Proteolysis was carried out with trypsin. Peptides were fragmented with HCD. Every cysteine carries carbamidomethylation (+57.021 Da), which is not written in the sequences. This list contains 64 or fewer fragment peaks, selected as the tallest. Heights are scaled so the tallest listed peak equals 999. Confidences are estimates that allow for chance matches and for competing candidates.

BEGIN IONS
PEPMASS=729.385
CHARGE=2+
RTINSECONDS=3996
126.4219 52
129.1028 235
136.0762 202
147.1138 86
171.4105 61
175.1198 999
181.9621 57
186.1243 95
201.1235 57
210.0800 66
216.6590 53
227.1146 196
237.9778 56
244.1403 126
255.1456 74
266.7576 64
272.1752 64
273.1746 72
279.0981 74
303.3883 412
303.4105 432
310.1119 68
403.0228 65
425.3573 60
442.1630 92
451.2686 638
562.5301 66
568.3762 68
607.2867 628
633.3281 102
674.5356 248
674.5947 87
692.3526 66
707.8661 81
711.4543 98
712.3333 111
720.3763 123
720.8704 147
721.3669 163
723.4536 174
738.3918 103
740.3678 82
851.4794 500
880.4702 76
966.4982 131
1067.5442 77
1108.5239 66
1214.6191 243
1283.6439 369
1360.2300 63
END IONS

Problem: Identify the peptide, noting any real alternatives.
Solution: SRFTDINYTGKR - 0.99

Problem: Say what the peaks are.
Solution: 136.0762 -> imm(Y), 175.1198 -> y1, 186.1243 -> internal GK, 227.1146 -> b2-NH3, 244.1403 -> b2, 607.2867 -> b5, 633.3281 -> b11-H2O^2+, 720.3763 -> b6, 720.8704 -> parent-NH3^2+, 721.3669 -> y6-NH3, 738.3918 -> y6, 851.4794 -> y7, 966.4982 -> y8, 1067.5442 -> y9, 1214.6191 -> y10, 1283.6439 -> b11